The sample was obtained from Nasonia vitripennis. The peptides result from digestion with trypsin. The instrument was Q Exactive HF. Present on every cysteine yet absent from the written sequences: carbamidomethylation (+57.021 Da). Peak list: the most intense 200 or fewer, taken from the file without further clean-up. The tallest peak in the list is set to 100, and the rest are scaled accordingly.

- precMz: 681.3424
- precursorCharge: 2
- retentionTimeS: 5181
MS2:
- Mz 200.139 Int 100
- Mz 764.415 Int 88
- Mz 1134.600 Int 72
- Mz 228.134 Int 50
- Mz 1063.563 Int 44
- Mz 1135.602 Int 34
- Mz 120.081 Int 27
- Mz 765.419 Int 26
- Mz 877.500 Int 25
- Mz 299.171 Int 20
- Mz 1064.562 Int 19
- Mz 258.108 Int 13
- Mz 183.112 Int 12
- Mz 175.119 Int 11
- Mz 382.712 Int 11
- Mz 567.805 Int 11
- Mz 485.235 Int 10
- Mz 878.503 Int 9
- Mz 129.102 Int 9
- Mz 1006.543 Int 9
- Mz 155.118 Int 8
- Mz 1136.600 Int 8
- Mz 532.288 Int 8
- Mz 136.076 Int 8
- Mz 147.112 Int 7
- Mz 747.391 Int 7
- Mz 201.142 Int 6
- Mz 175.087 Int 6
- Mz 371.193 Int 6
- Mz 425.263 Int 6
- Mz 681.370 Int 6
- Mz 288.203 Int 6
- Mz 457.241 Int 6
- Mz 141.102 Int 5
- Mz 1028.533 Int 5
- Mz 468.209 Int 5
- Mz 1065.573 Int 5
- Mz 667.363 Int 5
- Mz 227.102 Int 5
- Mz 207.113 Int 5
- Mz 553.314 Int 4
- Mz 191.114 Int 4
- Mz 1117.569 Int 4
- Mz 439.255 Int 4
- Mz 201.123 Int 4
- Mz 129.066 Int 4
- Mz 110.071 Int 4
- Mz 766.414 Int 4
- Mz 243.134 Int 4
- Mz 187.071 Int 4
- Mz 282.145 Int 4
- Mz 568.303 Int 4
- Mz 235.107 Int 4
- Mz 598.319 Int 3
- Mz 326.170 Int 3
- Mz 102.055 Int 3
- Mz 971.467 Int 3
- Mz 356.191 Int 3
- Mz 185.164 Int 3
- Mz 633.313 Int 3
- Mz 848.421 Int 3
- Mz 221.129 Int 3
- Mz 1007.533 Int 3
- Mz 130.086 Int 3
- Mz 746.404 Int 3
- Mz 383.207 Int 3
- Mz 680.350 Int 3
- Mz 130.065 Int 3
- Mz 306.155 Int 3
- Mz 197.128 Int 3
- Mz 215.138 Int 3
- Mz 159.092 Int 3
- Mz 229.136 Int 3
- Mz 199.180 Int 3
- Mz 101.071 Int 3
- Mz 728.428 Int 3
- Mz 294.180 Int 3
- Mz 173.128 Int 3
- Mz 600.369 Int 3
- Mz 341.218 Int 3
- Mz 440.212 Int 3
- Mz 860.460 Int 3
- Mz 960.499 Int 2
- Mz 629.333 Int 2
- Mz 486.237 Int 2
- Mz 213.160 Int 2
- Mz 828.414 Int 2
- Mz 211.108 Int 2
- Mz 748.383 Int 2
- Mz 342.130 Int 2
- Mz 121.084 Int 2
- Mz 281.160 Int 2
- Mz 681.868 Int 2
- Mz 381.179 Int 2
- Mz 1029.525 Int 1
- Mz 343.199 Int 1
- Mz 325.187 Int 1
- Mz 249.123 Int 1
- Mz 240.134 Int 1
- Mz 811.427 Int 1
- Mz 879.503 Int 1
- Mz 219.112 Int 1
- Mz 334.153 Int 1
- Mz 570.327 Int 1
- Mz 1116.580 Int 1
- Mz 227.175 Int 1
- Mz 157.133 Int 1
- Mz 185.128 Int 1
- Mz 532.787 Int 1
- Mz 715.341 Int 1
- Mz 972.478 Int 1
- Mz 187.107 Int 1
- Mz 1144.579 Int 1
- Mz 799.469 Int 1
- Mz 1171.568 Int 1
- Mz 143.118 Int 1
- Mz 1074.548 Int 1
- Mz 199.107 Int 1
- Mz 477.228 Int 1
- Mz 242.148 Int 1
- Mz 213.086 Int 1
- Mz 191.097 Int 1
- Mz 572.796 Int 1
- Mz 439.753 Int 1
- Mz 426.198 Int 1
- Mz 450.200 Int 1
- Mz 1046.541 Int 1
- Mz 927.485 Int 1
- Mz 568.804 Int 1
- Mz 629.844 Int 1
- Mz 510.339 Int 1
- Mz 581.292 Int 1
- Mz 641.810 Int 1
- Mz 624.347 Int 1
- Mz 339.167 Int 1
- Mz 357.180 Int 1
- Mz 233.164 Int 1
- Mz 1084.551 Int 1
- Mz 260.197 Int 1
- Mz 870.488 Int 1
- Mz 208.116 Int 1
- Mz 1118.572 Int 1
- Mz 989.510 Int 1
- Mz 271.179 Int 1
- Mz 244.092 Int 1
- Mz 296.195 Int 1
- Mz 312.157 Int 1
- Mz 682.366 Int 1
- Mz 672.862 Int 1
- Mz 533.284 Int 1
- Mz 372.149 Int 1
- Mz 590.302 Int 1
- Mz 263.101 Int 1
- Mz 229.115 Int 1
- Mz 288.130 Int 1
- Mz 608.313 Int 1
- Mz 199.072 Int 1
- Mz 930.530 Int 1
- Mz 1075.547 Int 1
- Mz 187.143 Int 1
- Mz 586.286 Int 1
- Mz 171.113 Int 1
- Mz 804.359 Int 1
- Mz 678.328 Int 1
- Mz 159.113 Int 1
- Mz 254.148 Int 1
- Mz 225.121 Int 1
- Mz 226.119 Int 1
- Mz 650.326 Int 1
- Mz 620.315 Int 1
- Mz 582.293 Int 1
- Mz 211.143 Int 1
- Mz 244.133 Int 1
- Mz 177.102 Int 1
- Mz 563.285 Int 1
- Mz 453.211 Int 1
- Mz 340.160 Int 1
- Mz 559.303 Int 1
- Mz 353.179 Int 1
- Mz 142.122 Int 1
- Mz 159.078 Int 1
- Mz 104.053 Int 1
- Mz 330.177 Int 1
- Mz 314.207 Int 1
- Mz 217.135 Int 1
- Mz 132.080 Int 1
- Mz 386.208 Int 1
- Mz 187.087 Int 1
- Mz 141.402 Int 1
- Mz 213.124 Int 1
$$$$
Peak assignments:
102.06 → immonium E
120.08 → immonium F
121.08 → immonium F isotope
129.10 → y(1)-H2O
130.09 → y(1)-NH3
136.08 → immonium Y
147.11 → y(1)
159.09 → immonium W
294.18 → y(2)
306.16 → a(2)
334.15 → b(2)
440.21 → y(3)-NH3
457.24 → y(3)
586.29 → y(4)
629.33 → b(5)-H2O
715.34 → y(5)
828.41 → y(6)
927.49 → y(7)
1028.53 → y(8)
Peptide: FWTVLEEYFK
P(correct): 0.90
PTMs: none
Calculated monoisotopic mass: 1360.6703 Da
Share of listed intensity explained: 9%
Cleavages seen: 8 of 9
Organism: Nasonia vitripennis
Precursor neutral mass: 1360.670 Da
Stretches of unproven order: F1-W2
Apparently also in the isolation window: LVQIEYALAAVAAGAPSVGIK [z=3] - b(2) 213.16, y(2) 260.20, b(3) 341.22, y(6) 600.37, y(8) 728.43, b(6) 746.40, y(9) 799.47, b(8) 930.53